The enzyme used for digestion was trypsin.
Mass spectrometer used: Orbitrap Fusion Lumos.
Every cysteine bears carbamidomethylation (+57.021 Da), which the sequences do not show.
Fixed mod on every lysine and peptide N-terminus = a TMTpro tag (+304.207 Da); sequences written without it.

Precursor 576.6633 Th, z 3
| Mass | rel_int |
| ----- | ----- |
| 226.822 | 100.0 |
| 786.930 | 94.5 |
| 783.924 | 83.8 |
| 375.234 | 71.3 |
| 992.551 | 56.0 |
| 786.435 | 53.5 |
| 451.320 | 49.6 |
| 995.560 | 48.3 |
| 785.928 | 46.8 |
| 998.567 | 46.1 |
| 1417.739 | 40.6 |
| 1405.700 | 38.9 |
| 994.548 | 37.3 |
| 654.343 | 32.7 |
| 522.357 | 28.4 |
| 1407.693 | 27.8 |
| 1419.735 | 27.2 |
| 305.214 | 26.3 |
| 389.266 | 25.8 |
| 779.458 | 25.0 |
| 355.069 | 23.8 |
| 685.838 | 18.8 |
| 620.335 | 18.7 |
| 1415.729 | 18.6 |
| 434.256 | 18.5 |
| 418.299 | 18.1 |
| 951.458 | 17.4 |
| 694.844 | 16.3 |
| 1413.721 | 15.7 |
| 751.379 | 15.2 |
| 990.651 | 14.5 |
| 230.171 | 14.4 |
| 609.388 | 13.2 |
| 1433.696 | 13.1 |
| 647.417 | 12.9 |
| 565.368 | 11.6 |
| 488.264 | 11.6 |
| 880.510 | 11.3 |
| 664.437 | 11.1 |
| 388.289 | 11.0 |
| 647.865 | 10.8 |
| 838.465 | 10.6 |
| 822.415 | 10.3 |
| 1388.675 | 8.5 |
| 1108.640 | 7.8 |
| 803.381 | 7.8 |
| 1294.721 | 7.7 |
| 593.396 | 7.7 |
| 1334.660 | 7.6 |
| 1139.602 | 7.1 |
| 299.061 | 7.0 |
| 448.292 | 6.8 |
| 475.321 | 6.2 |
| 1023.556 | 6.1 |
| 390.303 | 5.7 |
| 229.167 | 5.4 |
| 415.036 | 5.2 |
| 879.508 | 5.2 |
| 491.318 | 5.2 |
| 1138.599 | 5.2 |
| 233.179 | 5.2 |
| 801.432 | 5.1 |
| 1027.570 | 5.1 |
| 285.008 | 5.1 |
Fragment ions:
- 664.437: y3 +GKR
- 389.266: y4^2 +L
- 1108.640: y7 +MAE
- 1294.721: y8 +W
- 647.865: y8^2
- 434.256: b1 +E
- 620.335: b2 +W
- 751.379: b3 +M
- 822.415: b4 +A
- 951.458: b5 +E
- 647.417: y3-NH3
- 305.214: whole tag
Best match: EWMAELGKR
Posterior probability: 90%
Molecular formula: C65[13C]14H128N16[15N]4O20S
Monoisotopic mass: 1726.9686 Da
Mass error: -0.3 ppm
Matched intensity: 13%
Cleavages seen: 6 of 8
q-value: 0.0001